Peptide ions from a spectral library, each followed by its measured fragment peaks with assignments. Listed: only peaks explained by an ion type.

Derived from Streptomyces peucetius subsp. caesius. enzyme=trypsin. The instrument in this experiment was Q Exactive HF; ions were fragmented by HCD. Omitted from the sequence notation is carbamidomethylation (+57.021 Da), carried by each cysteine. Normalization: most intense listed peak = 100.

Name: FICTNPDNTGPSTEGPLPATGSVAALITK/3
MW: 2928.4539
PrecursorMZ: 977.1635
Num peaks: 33
211.144 3 int(PL)
233.165 17 a2
244.076 4 int(CT-H2O)
248.160 16 y2
261.159 11 b2
262.087 5 int(CT)
268.166 7 int(GPL)
270.144 8 int(PAT)
327.130 4 int(NPD)
358.119 6 int(CTN-H2O)
361.245 7 y3
376.128 12 int(CTN)
421.191 13 b3
428.180 5 int(TNPD)
474.331 8 y4
513.266 4 int(PATGSV)
545.366 10 y5
555.829 12 y12-H2O(2+)
564.835 25 y12(2+)
616.405 11 y6
618.273 7 b5-H2O
636.281 8 b5
715.469 4 y7
802.504 7 y8
859.526 18 y9
960.575 24 y10
1031.606 11 y11
1103.445 4 b10-NH3
1110.645 4 y12-H2O
1128.664 100 y12
1241.744 4 y13
1338.805 14 y14
1395.823 16 y15
Posterior probability: 0.99

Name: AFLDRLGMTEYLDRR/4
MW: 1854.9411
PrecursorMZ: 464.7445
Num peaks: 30
136.076 24 imm Y
157.109 3 y1-H2O
158.092 3 y1-NH3
166.114 100 y2(2+)
175.119 35 y1
191.118 70 a2
201.123 4 int(LD-CO)
219.113 12 b2
229.120 4 int(LD)
231.098 4 int(TE)
280.171 4 y4(2+)
314.193 11 y2-NH3
331.220 11 y2
361.701 26 y5(2+)
385.218 6 int(LDR)
429.216 7 b4-H2O
446.250 4 y3
470.583 25 y11(3+)
476.747 3 y7(2+)
508.925 10 y12(3+)
542.309 10 y4-NH3
546.620 72 y13(3+)
570.775 8 y9(2+)
595.643 19 y14(3+)
627.322 10 y10(2+)
696.857 3 b12-H2O(2+)
705.371 10 y11(2+)
722.393 3 y5
754.369 7 b13-H2O(2+)
935.462 3 y7-NH3
Posterior probability: 0.99

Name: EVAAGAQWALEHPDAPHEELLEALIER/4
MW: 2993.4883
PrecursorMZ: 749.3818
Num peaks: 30
211.108 35 b2-H2O
229.119 47 b2
271.140 23 int(AAGA)
282.145 100 b3-H2O
300.158 27 b3
328.162 21 int(AGAQ)
353.180 25 b4-H2O
386.183 27 int(AQW)
410.205 38 b5-H2O
451.232 21 int(ALEH)
530.332 27 y4
601.366 49 y5
730.410 51 y6
843.488 81 y7
866.453 80 y15(2+)
875.442 32 y23(3+)
925.969 20 y16-H2O(2+)
926.465 24 y16-NH3(2+)
934.978 39 y16(2+)
956.568 44 y8
990.496 26 y17-H2O(2+)
1056.035 26 y18(2+)
1085.613 40 y9
1091.562 47 y19(2+)
1184.598 26 y20(2+)
1197.655 51 y10-NH3
1214.673 54 y10
1448.758 25 y12
1449.765 37 y12+i
1731.891 35 y15
Posterior probability: 0.99

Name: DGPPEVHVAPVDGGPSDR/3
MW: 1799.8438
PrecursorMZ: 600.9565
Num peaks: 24
158.093 10 y1-NH3
173.057 10 b2
175.119 79 y1
212.104 10 int(GGP)
237.620 14 y4(2+)
270.110 10 b3
308.172 11 int(HVA)
312.157 17 int(PVD)
324.157 9 int(PPE)
423.226 12 int(PPEV)
450.212 16 y9(2+)
463.229 16 int(PEVH)
474.232 22 y4
531.255 16 y5
560.283 30 int(PPEVH)
588.272 100 y6
633.338 19 int(PEVHVA)
703.299 84 y7
802.364 21 y8
884.437 13 b9-H2O
899.421 69 y9
902.435 25 b9
970.460 36 y10
1069.538 14 y11
Posterior probability: 0.99

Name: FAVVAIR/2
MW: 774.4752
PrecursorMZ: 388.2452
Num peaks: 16
72.081 56 imm V
86.097 90 imm L/I
120.081 100 imm F
143.118 21 int(AV-CO)
157.133 14 int(AI-CO)
171.113 15 int(AV)
175.119 38 y1
185.129 11 int(AI)
191.118 36 a2
219.113 21 b2
271.174 5 y2-NH3
342.211 5 y3-NH3
359.237 18 y3
458.310 21 y4
557.378 23 y5
628.411 8 y6
Posterior probability: 0.99

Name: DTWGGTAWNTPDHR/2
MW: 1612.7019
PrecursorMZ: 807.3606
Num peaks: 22
158.093 5 y1-NH3
159.092 94 imm W
175.119 41 y1
189.087 6 a2
199.072 6 b2-H2O
199.108 8 int(TP)
217.081 12 b2
294.168 6 y2-H2O
296.125 11 int(TPD-H2O)
301.130 5 int(WN)
312.178 100 y2
314.135 6 int(TPD)
385.151 10 b3-H2O
524.258 28 y4
625.303 15 y5
671.284 6 b7-H2O
739.352 23 y6
925.425 28 y7
996.466 22 y8
1097.513 8 y9
1154.531 12 y10
1211.558 29 y11
Posterior probability: 0.99